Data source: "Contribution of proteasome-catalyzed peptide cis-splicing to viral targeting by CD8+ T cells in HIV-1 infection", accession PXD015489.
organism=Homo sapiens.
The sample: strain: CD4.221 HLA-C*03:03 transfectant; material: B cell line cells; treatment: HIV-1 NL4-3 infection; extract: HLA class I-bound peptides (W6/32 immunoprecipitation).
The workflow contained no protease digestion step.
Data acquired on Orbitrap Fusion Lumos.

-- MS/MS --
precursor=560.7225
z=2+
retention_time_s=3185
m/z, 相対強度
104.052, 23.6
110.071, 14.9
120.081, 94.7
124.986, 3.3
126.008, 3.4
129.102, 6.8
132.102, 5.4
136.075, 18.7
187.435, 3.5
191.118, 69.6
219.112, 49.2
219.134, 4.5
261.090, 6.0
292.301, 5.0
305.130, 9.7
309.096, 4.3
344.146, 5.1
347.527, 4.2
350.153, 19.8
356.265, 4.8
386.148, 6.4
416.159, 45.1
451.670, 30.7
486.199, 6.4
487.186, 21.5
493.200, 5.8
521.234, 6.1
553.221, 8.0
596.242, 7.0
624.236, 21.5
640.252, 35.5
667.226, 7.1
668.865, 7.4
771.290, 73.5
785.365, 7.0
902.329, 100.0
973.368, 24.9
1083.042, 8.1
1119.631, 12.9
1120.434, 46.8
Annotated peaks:
ion	m/z
y(3)+	416.159
y(4)+	553.221
y(5)+	640.252
y(6)+	771.290
y(6)++	386.148
y(7)+	902.329
y(7)++	451.670
y(8)+	973.368
y(8)++	487.186
b(2)+	219.112
b(3)+	350.153
b(8)++	486.199
y(2)-H2O+	261.090
a(2)+	191.118
precursor+	1120.434
int MSHH	493.200
immonium M	104.052
immonium H	110.071
immonium F	120.081
Best hit: FAMMSHHEM [0.99]
Theoretical neutral mass: 1119.4300 Da; Share of listed intensity explained: 81%; Cleavages seen: 7 of 8; Protein: Transducin-like enhancer protein 3 (TLE3, Q04726); Species: Homo sapiens; Order not fixed by the main ion series: H7-E8